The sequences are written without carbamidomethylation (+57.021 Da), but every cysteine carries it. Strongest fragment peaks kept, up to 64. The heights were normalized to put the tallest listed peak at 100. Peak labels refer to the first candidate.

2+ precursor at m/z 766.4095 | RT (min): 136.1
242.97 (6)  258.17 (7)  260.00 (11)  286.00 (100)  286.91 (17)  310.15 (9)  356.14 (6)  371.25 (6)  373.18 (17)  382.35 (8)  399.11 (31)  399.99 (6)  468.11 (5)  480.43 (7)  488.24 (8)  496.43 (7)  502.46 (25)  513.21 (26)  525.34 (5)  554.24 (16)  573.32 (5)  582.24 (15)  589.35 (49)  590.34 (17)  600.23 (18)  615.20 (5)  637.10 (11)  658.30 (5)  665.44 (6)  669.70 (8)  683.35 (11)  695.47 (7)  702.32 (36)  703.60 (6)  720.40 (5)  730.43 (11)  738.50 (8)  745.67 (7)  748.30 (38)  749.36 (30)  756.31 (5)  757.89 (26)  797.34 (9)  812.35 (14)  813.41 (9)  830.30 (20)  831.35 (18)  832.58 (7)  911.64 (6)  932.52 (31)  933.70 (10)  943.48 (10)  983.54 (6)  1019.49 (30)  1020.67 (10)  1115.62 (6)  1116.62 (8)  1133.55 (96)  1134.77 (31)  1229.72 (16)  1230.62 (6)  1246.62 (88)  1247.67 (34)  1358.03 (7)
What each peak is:
258.17  a2
260.00  y2
286.00  b2
356.14  y3-NH3
371.25  a3
373.18  y3
399.11  b3
399.99  b3 isotope
513.21  b4
582.24  b5-H2O
589.35  y5
590.34  y5 isotope
600.23  b5
683.35  b6-H2O
702.32  y6
812.35  b7-H2O
830.30  b7
932.52  y8
933.70  y8 isotope
943.48  b8
1019.49  y9
1020.67  y9 isotope
1115.62  y10-H2O
1133.55  y10
1246.62  y11
1247.67  y11 isotope
Hits:
  [Delta:H(2)C(2)]-MQLNSTEISELIK (80%)

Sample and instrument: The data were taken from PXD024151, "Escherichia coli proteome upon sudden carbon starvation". Sample origin: Escherichia coli. Recorded for this sample: material: cells. Peptides were produced with trypsin as the protease. Tandem mass spectra were obtained on LTQ Orbitrap Elite by means of CID fragmentation. Fragment m/z values are accurate only to about 0.5.